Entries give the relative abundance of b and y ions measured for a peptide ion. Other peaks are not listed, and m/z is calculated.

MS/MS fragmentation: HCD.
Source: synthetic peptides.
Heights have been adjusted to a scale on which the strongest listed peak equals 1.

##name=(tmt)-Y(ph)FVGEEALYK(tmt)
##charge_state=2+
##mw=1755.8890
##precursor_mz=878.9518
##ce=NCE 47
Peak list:
376.276 : 0.96 (y(1))
473.200 : 1.00 (b(1))
539.339 : 0.24 (y(2))
620.268 : 0.34 (b(2))
652.423 : 0.08 (y(3))
719.337 : 0.13 (b(3))
723.460 : 0.05 (y(4))
776.358 : 0.12 (b(4))
852.503 : 0.02 (y(5))
905.401 : 0.14 (b(5))
1034.443 : 0.13 (b(6))
1038.567 : 0.02 (y(7))
1105.480 : 0.03 (b(7))
//

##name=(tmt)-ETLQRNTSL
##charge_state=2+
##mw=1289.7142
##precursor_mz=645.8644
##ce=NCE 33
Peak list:
132.102 : 0.10 (y(1))
219.134 : 0.45 (y(2))
320.182 : 0.09 (y(3))
359.213 : 0.89 (b(1))
429.256 : 0.95 (b(5)²⁺)
434.225 : 0.05 (y(4))
460.260 : 0.28 (b(2))
486.277 : 0.50 (b(6)²⁺)
536.801 : 0.60 (b(7)²⁺)
573.345 : 0.49 (b(3))
580.317 : 1.00 (b(8)²⁺)
590.326 : 0.16 (y(5))
701.403 : 0.47 (b(4))
718.384 : 0.14 (y(6))
831.468 : 0.13 (y(7))
857.504 : 0.03 (b(5))
932.516 : 0.38 (y(8))
//

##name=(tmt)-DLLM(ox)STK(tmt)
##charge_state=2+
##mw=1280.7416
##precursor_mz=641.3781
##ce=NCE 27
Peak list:
345.197 : 1.00 (b(1))
376.276 : 0.43 (y(1))
458.281 : 0.79 (b(2))
477.323 : 0.30 (y(2))
564.355 : 0.47 (y(3))
571.365 : 0.68 (b(3))
711.391 : 0.14 (y(4))
718.401 : 0.09 (b(4))
805.433 : 0.05 (b(5))
824.475 : 0.13 (y(5))
906.480 : 0.03 (b(6))
937.559 : 0.09 (y(6))
//

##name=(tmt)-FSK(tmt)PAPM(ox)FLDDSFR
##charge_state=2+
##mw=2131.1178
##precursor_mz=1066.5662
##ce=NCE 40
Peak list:
175.119 : 0.42 (y(1))
322.187 : 0.10 (y(2))
377.239 : 0.23 (b(1))
409.219 : 1.00 (y(3))
464.271 : 0.19 (b(2))
524.246 : 0.72 (y(4))
617.357 : 0.02 (b(7)²⁺)
639.273 : 0.07 (y(5))
752.357 : 0.06 (y(6))
821.529 : 0.44 (b(3))
899.426 : 0.12 (y(7))
918.581 : 0.06 (b(4))
989.618 : 0.21 (b(5))
//

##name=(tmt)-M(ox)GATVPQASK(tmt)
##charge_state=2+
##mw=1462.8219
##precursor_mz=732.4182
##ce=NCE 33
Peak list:
376.276 : 0.13 (y(1))
377.206 : 0.13 (b(1))
463.308 : 0.13 (y(2))
505.264 : 0.07 (b(3))
534.345 : 0.13 (y(3))
606.312 : 0.13 (b(4))
705.380 : 0.33 (b(5))
759.456 : 1.00 (y(5))
858.525 : 0.07 (y(6))
1087.631 : 0.07 (y(9))
//

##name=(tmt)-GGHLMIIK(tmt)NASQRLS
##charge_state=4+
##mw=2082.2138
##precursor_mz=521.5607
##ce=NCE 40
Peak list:
110.071 : 0.18 (imm(H))
219.134 : 0.01 (y(2))
241.140 : 0.44 (b(3)²⁺)
287.192 : 0.02 (b(1))
297.682 : 0.42 (b(4)²⁺)
344.213 : 0.24 (b(2))
363.202 : 0.14 (b(5)²⁺)
375.235 : 0.01 (y(3))
419.744 : 0.03 (b(6)²⁺)
436.946 : 0.02 (b(8)³⁺)
481.272 : 1.00 (b(3))
503.294 : 0.02 (y(4))
566.835 : 0.19 (y(8)²⁺)
590.326 : 0.07 (y(5))
594.356 : 0.12 (b(4))
623.377 : 0.25 (y(9)²⁺)
661.363 : 0.04 (y(6))
679.919 : 0.24 (y(10)²⁺)
725.397 : 0.05 (b(5))
745.440 : 0.17 (y(11)²⁺)
775.406 : 0.07 (y(7))
801.982 : 0.03 (y(12)²⁺)
//

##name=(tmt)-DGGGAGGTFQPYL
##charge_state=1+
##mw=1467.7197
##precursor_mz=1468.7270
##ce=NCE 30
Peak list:
295.165 : 0.01 (y(2))
345.197 : 0.08 (b(1))
392.218 : 0.05 (y(3))
402.219 : 0.01 (b(2))
459.240 : 0.02 (b(3))
516.262 : 0.04 (b(4))
520.277 : 0.02 (y(4))
587.299 : 0.11 (b(5))
644.320 : 0.07 (b(6))
701.342 : 0.07 (b(7))
802.389 : 0.16 (b(8))
949.458 : 0.25 (b(9))
1077.516 : 1.00 (b(10))
1124.537 : 0.02 (y(12))
1174.569 : 0.02 (b(11))
1337.632 : 0.12 (b(12))
//

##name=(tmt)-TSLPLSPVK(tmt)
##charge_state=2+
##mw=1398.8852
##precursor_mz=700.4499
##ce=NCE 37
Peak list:
330.218 : 0.02 (y(4)²⁺)
331.218 : 0.31 (b(1))
376.276 : 0.64 (y(1))
418.250 : 1.00 (b(2))
475.344 : 0.06 (y(2))
531.334 : 0.86 (b(3))
572.397 : 0.98 (y(3))
628.387 : 0.10 (b(4))
659.429 : 0.55 (y(4))
741.471 : 0.24 (b(5))
772.513 : 0.10 (y(5))
828.503 : 0.29 (b(6))
869.566 : 0.94 (y(6))
925.556 : 0.01 (b(7))
982.650 : 0.08 (y(7))
1024.624 : 0.06 (b(8))
1069.682 : 0.08 (y(8))
//

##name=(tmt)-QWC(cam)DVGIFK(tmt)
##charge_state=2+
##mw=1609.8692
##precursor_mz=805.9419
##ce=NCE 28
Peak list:
358.229 : 0.86 (b(1))
376.276 : 0.47 (y(1))
523.344 : 0.49 (y(2))
544.308 : 0.26 (b(2))
636.428 : 0.09 (y(3))
693.450 : 0.51 (y(4))
704.339 : 0.12 (b(3))
792.518 : 0.85 (y(5))
819.366 : 1.00 (b(4))
907.545 : 0.17 (y(6))
918.434 : 0.25 (b(5))
975.456 : 0.13 (b(6))
1067.576 : 0.21 (y(7))
1088.540 : 0.18 (b(7))
1235.608 : 0.10 (b(8))
1253.655 : 0.31 (y(8))
//